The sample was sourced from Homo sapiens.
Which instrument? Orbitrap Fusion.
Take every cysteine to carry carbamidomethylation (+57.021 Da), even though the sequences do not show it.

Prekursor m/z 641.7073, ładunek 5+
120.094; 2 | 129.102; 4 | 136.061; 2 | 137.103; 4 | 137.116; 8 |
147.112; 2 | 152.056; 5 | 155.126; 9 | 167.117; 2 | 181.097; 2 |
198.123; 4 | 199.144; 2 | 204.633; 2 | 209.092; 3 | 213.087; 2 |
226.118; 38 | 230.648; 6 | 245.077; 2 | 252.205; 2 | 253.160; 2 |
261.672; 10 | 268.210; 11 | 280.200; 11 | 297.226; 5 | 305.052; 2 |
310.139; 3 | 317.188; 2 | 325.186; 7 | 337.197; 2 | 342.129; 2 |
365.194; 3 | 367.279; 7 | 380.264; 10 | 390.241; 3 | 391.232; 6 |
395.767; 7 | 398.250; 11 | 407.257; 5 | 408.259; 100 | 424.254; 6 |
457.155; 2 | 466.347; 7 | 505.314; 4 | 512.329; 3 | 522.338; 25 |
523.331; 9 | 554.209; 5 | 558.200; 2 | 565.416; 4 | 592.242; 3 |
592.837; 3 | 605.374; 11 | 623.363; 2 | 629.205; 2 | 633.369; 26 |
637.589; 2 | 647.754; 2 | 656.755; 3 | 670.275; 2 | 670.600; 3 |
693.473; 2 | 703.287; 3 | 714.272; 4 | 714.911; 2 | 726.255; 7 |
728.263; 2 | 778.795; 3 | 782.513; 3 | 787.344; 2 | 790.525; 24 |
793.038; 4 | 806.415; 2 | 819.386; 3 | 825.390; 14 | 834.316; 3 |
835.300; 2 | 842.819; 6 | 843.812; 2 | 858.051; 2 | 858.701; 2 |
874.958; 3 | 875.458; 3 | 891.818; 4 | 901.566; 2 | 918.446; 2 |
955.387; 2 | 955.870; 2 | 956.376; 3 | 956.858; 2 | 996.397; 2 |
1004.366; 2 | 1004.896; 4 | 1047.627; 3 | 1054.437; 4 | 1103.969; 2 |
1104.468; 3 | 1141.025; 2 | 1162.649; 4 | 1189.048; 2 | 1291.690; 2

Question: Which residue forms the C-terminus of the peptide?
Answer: K, that is, lysine.

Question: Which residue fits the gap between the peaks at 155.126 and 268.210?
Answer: A difference of 113.084 is observed; it matches leucine or isoleucine (L/I), residue mass 113.084.

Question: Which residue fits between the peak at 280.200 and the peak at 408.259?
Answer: Observed 128.059, residue mass 128.059, matched to glutamine (Q).

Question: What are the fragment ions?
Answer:
b3 408.259
int(QP) 226.118
b5 633.369
y7 790.525
b2 280.200
y2 268.210
a5 605.374
a3 380.264
y1 155.126
int(PQVVV) 523.331
y1-H2O 137.116
y7 2+ 395.767
y3 367.279
int(PQV) 325.186
y4 466.347
int(PQVV) 424.254
b3-NH3 391.232
int(PPDED) 554.209
y5 565.416
int(QP-CO) 198.123
b4 505.314
y10 1162.649
y15-H3PO4 2+ iso1 875.458
y9 1047.627
int(PPD) 310.139
y15-H3PO4 2+ 874.958
y6 693.473
int(PDED) 457.155
y21-H3PO4 2+ 1189.048
y8-NH3 901.566
y22 3+ 858.051
b5 2+ 317.188
b3 2+ 204.633
int(PDEDGD) 629.205
int(PDE) 342.129
int(PD) 213.087
b4 2+ 253.160
a2 252.205
int(VV) 199.144
int(DE) 245.077
y11 1291.690

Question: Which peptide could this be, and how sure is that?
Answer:
1. R(+10.01)IQPQPPDEDGDHS(+79.97)DK(+8.01)EDEQPQVVVLK(+8.01) [99%]

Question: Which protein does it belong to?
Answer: Uncharacterized protein KIAA1143 (KIAA1143, Q96AT1), residues 37 to 63.

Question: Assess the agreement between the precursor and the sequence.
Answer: A theoretical m/z of 641.7069 puts the error at +0.6 ppm.

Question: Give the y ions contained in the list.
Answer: y1, y2, y3, y4, y5, y6, y7, y9, y10, y11 and y22.

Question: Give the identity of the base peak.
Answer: The m/z 408.259 peak is b3, meaning the first 3 residues (RIQ), charge 1+.